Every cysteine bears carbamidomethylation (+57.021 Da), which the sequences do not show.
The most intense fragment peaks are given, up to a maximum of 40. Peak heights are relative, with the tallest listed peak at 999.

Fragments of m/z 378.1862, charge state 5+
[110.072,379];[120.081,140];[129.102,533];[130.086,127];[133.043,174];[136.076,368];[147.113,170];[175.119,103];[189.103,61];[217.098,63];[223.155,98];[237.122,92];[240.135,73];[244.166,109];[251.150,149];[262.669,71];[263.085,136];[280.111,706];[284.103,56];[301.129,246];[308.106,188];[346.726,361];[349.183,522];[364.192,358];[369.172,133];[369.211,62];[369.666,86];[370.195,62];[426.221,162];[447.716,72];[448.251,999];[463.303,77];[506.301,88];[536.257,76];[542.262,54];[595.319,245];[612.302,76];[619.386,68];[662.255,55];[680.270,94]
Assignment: VYHTYDEKYRQEQK
Posterior probability: 90%
Other possibilities: none
Elemental formula: C84H123N23O27; Precursor mass error: -0.7 ppm; Bond coverage: 5 of 13; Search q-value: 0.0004; Protein match: Lactase/phlorizin hydrolase (Lct, F8VPT3); Protein positions: 1107-1120; Organism: Mus musculus; Observed mass: 1885.895 Da; Order taken from the database: V1-Y2, H3-Y5, E7-K8, Y9-Q13
Annotation: 147.113 is y1, 426.221 is y6++, 370.195 is y8+++, 612.302 is y9++, 542.262 is y12+++, 129.102 is y1-H2O, 130.086 is y1-NH3, 110.072 is Imm-H, 136.076 is Imm-Y

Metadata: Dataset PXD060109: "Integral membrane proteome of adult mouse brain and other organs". The sample was obtained from Mus musculus. Sample details: genotype: wild type; material: intestine; extract: integral membrane fraction (carbonate-extracted); time: adult. Proteolysis: trypsin.